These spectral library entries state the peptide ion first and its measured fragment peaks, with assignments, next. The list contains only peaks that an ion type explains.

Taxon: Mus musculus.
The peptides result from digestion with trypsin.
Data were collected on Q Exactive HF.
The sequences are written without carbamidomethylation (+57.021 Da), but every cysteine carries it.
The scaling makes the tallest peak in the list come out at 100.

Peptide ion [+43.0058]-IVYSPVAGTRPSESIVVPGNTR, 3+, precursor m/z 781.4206
[129.102, 19] = a1
[136.076, 6] = Imm-Y
[157.097, 21] = b1
[173.129, 10] = int. SI-CO
[175.119, 4] = y1
[201.123, 7] = int. SI
[251.102, 3] = int. YS
[256.165, 23] = b2
[350.171, 4] = int. VYS
[419.230, 5] = b3
[527.258, 5] = y5-NH3
[544.284, 20] = y5
[643.351, 6] = y6
[742.423, 9] = y7
[942.534, 4] = y9
[1255.668, 7] = y12
[1569.832, 11] = y15
[1640.874, 25] = y16
[1739.946, 9] = y17
[1819.967, 4] = y18-NH3
[1836.989, 100] = y18
[1906.024, 3] = y19-H2O
[1924.023, 53] = y19
[2069.077, 4] = y20-H2O
[2087.087, 47] = y20
[2186.147, 19] = y21
Probability: 85%